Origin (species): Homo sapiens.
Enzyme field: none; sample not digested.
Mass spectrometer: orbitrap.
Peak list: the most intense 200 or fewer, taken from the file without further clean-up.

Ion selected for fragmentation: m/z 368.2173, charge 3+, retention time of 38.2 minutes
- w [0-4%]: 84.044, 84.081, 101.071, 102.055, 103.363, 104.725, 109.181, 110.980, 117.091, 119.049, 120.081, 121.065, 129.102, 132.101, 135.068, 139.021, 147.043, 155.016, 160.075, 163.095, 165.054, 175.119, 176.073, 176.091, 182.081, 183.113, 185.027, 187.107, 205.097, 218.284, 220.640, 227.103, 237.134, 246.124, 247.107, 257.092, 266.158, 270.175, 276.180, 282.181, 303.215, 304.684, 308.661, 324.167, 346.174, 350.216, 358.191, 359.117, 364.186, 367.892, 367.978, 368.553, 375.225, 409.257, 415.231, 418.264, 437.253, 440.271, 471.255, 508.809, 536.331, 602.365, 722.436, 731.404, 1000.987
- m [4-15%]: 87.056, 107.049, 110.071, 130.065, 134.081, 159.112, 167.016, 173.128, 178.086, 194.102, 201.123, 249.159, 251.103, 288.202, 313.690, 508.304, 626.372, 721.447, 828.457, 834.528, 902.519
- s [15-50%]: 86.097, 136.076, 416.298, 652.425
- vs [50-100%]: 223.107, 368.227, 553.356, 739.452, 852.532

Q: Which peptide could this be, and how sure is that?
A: SYLSVHKRI
Reliability: very strong

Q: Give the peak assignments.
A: {"84.081": "imm K-NH3", "86.097": "imm L/I", "110.071": "imm H", "132.101": "y1", "136.076": "imm Y", "159.112": "SV-CO internal", "173.128": "LS-CO internal", "183.113": "LS-H2O internal", "187.107": "SV internal", "201.123": "LS internal", "223.107": "a2", "237.134": "VH internal", "251.103": "b2", "266.158": "HK internal", "288.202": "y2", "324.167": "SVH internal", "346.174": "b3-H2O", "364.186": "b3", "416.298": "y3", "418.264": "y7-NH3++", "437.253": "LSVH internal", "508.304": "y8++", "508.809": "y8++ isotope", "536.331": "y4-NH3", "553.356": "y4", "652.425": "y5", "721.447": "y6-H2O", "722.436": "y6-NH3", "739.452": "y6", "834.528": "y7-H2O", "852.532": "y7"}